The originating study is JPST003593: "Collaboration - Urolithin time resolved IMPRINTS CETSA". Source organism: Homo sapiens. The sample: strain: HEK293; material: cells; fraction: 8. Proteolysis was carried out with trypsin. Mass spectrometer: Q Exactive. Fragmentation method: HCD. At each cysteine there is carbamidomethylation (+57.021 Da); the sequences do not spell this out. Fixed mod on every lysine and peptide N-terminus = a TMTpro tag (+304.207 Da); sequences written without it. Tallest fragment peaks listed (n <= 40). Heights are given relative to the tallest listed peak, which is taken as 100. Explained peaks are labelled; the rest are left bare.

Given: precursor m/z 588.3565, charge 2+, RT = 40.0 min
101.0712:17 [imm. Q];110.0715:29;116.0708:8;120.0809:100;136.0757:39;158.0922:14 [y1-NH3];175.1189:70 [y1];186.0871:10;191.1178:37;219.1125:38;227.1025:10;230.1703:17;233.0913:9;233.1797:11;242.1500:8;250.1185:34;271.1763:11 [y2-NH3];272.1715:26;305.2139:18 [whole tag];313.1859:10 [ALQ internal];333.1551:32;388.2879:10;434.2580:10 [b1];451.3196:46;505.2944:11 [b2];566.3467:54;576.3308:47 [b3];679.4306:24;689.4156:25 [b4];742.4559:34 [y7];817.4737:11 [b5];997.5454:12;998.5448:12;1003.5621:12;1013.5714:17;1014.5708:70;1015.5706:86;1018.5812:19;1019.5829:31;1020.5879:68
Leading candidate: EAALQAIR 0.99
Mass error: -0.9 ppm | Organism: Homo sapiens | Observed mass: 1174.698 Da | Cleavage: one end was not made by the enzyme | Order not shown by the fragments: A6-I7